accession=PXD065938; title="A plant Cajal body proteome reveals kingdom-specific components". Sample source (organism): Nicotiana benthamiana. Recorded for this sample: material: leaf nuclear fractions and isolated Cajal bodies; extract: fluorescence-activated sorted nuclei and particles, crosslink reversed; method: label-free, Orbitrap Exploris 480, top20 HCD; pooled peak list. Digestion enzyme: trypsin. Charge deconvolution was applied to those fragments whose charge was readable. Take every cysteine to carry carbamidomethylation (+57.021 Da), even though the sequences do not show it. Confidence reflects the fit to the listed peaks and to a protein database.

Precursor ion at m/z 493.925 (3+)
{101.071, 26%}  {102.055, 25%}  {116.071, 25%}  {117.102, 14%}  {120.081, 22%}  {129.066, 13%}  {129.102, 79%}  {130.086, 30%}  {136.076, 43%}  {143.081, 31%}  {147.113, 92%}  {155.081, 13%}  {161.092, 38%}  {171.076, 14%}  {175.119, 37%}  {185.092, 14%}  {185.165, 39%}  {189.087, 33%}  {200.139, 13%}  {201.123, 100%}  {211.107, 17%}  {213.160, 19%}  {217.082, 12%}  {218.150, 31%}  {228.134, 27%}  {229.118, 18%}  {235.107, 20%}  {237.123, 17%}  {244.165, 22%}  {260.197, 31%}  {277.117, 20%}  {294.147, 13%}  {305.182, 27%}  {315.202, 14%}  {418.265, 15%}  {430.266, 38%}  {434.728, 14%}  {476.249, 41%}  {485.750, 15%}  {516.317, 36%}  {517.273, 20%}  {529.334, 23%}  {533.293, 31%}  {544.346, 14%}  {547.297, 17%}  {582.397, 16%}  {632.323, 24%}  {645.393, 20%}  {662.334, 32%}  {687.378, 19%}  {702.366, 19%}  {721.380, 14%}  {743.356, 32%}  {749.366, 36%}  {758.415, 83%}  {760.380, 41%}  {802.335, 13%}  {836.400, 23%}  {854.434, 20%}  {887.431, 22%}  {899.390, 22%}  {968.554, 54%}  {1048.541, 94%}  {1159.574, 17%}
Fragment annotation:
y1 +K 147.113
y2 +A 218.150
y3 +S 305.182
y4 +I 418.265
y5 +D 533.293
y6 +E 662.334
y7 +S 749.366
y8 +S 836.400
y1-H2O 129.102
y1-NH3 130.086
y2-H2O 200.139
y2-NH3 201.123
immonium E 102.055
Shortlist:
  LKESVSSSEDISAK | high
Mods: none
Chemical formula: C61H106N16O26
Intensity explained: 29%
Backbone bonds with an ion: 8 of 13
Measured neutral mass: 1478.753 Da
Order taken from the database: L1-S6